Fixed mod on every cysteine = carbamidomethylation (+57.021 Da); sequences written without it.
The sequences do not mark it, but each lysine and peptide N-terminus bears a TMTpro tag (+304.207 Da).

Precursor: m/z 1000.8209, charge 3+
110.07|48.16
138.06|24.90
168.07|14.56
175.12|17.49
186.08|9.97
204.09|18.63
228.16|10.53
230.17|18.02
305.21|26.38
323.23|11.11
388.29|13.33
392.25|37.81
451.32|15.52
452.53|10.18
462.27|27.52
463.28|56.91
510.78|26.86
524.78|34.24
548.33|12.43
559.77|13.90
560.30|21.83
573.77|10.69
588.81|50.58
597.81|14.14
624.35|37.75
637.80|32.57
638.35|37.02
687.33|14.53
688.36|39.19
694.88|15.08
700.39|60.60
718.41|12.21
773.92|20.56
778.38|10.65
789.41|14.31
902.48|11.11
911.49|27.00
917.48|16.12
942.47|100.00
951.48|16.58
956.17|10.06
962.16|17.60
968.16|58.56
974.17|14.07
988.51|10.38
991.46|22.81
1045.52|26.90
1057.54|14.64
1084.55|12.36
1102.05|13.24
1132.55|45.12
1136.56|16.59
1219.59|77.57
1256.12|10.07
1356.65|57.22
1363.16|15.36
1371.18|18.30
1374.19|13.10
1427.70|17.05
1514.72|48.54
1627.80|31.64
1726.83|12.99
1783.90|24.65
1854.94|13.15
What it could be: {"SAPAS(ph)PNHAGVLSAHSSGAQTPESLSR": "99%"}
Chemical formula: C116[13C]7H200N37[15N]2O46P | Intensity explained: 69% | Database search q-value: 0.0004 | From protein: Forkhead box protein K2 (FOXK2, Q01167) | Neutral mass: 2999.441 Da | Stretches of unproven order: P3-S5, P6-H8, P22-E23, S24-S26
Peak labels: 110.07 H immonium, 175.12 y1, 305.21 whole tag, 392.25 b1, 462.27 y4, 463.28 b2, 524.78 b8-H3PO4++, 560.30 b9-H3PO4++, 573.77 b8++, 588.81 b10-H3PO4++, 637.80 b10++, 638.35 b11-H3PO4++, 687.33 b11++, 688.36 y6, 694.88 b12-H3PO4++, 700.39 b5-H3PO4, 773.92 b14-H3PO4++, 778.38 b13-H2O++, 789.41 y7, 911.49 b7-H3PO4, 917.48 y8, 968.16 prec-H3PO4+++, 988.51 y9, 991.46 b7-H2O, 1045.52 y10, 1057.54 b20-H3PO4++, 1102.05 y22++, 1132.55 y11, 1136.56 y23-H3PO4++, 1219.59 y12, 1256.12 y26-H3PO4++, 1356.65 y13, 1427.70 y14, 1514.72 y15, 1627.80 y16, 1783.90 y18, 1854.94 y19

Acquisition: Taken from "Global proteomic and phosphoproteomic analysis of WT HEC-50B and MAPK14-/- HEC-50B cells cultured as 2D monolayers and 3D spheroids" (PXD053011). Taxonomy: Homo sapiens. Sample details: strain: HEC-50B; material: cells; time: 12 days culture; extract: phosphopeptides (Fe-NTA enrichment); mixed conditions: wild type and MAPK14 knockout, 2D monolayer and 3D spheroid; fraction: 2. The proteins were cleaved with trypsin. Mass spectrometer: Orbitrap Exploris 480. Fragmentation method: HCD.